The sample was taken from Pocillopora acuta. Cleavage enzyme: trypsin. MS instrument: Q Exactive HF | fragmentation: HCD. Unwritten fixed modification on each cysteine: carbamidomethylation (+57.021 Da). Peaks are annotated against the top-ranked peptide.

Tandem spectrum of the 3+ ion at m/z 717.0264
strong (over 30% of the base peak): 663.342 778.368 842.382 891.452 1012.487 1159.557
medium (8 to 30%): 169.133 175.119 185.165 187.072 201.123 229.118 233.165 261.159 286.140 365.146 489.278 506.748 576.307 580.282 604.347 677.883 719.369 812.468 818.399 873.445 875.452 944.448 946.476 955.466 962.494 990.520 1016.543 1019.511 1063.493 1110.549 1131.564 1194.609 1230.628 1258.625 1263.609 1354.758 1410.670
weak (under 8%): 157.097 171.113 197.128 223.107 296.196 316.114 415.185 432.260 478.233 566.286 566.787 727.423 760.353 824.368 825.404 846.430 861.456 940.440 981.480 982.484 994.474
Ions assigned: 891.45 [y9], 778.37 [y8], 1012.49 [b9], 663.34 [y7], 1159.56 [b10], 842.38 [b7], 489.28 [y5], 1258.63 [b11], 990.52 [y10], 576.31 [y6], 580.28 [b10²⁺], 506.75 [b9²⁺], 1131.56 [a10], 1230.63 [a11], 955.47 [b8], 175.12 [y1], 201.12 [int. SI], 286.14 [int. DIG], 187.07 [int. AD], 1194.61 [y12], 229.12 [int. DI], 873.45 [y9-H2O], 824.37 [b7-H2O], 478.23 [b8²⁺], 760.35 [y8-H2O], 171.11 [int. IG], 432.26 [y4], 994.47 [b9-H2O]
Candidate: ECRPIADIGFVIDSSGSIGR (0.99)
PTMs: only the fixed ones | Elemental formula: C91H149N27O31S | Precursor mass error: -2.8 ppm | Bond coverage: 11 of 19 | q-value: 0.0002 | Protein match: Uncharacterized protein (PMEA_00007565, A0AAU9WKZ6) | Measured neutral mass: 2148.057 Da